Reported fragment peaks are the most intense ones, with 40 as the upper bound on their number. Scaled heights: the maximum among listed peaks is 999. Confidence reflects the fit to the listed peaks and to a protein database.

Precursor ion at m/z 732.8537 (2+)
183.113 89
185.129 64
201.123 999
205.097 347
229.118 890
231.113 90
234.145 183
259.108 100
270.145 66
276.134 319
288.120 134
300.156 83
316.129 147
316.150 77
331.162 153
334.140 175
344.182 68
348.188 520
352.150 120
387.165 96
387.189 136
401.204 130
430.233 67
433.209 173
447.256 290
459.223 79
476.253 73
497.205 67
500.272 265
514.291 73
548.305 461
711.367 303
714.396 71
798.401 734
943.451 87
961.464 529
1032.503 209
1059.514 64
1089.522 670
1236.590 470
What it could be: {"VEFGAYSYTVNSK": 0.99}
PTMs: none | Molecular formula: C67H97N15O22 | Theoretical neutral mass: 1463.6933 Da | Matched intensity: 81% | Protein: Multidrug resistance protein, AcrB/AcrD family (CT1287, Q8KCX0) | Location: 266-278 | Species: Chlorobaculum tepidum | Precursor neutral mass: 1463.693 Da | Stretches of unproven order: V1-E2, S12-K13
Fragment ions: 234.145 y2, 348.188 y3, 447.256 y4, 548.305 y5, 711.367 y6, 798.401 y7, 961.464 y8, 1032.503 y9, 1089.522 y10, 1236.590 y11, 229.118 b2, 433.209 b4, 331.162 y3-NH3, 430.233 y4-NH3, 943.451 y8-H2O, 201.123 a2, 205.097 int(FG), 276.134 int(FGA), 316.129 int(EFG-H2O), 334.140 int(EFG), 352.150 int(SYT)

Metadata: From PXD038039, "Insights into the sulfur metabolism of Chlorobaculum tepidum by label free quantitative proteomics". The sample was taken from Chlorobaculum tepidum TLS. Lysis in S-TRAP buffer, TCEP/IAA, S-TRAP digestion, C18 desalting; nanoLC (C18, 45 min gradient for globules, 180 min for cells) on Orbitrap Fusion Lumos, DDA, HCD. Sample details: material: extracellular sulfur globules; time: 40 hours post incubation. Proteins were cut into peptides with trypsin. Precursors were fragmented using HCD.